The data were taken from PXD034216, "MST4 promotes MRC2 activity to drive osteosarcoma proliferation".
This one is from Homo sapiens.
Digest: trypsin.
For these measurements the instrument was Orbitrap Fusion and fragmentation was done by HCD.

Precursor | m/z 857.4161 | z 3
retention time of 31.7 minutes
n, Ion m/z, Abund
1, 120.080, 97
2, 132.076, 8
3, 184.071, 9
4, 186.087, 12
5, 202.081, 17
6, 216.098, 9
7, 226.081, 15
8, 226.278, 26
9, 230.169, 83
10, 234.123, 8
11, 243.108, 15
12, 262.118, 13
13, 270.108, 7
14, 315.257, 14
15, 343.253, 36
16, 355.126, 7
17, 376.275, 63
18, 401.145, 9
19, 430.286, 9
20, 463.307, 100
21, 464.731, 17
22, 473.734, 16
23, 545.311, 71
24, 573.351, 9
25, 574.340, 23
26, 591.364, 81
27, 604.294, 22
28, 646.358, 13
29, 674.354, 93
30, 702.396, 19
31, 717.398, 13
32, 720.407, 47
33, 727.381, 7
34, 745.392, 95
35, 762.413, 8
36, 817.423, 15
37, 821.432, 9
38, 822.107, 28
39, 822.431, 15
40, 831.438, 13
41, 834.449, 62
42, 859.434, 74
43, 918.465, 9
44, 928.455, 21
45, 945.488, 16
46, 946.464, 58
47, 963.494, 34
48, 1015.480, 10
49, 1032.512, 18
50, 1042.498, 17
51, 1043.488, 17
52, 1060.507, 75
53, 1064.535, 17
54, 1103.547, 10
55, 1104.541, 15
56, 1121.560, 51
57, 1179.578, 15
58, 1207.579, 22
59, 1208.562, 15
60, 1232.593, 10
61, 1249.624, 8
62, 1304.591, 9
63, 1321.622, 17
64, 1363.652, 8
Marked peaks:
376.275,y1
463.307,y2
591.364,y3
720.407,y4
834.449,y5
963.494,y6
1064.535,y7
1121.560,y8
1249.624,y9
1363.652,y10
343.253,b1
430.286,b2
545.311,b3
674.354,b4
745.392,b5
859.434,b6
946.464,b7
1060.507,b8
1207.579,b9
1321.622,b10
573.351,y3-H2O
574.340,y3-NH3
702.396,y4-H2O
817.423,y5-NH3
945.488,y6-H2O
473.734,y6-NH3^2
1103.547,y8-H2O
1104.541,y8-NH3
1232.593,y9-NH3
727.381,b5-H2O
928.455,b7-H2O
1042.498,b8-H2O
1043.488,b8-NH3
1304.591,b10-NH3
315.257,a1
646.358,a4
717.398,a5
831.438,a6
918.465,a7
1032.512,a8
1179.578,a9
184.071,int NS-H2O
186.087,int AN
202.081,int NS
216.098,int QS
234.123,int NF-CO
243.108,int NQ
262.118,int NF
120.080,imm. F
230.169,intact tag
Putative peptide: [+229.1629]-ISDEANSNFNQGTENEQSK[+229.1629]
Conf.: 0.99
Formula: C100[13C]8H170N28[15N]2O42 | Calculated monoisotopic mass: 2569.2298 Da | Precursor error: -1.3 ppm | Matched intensity: 89% | Cleavages seen: 18 of 18 | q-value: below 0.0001 | Protein: Protein ITPRID2 (ITPRID2, P28290) | Taxon: Homo sapiens | Measured neutral mass: 2569.226 Da | Order taken from the database: none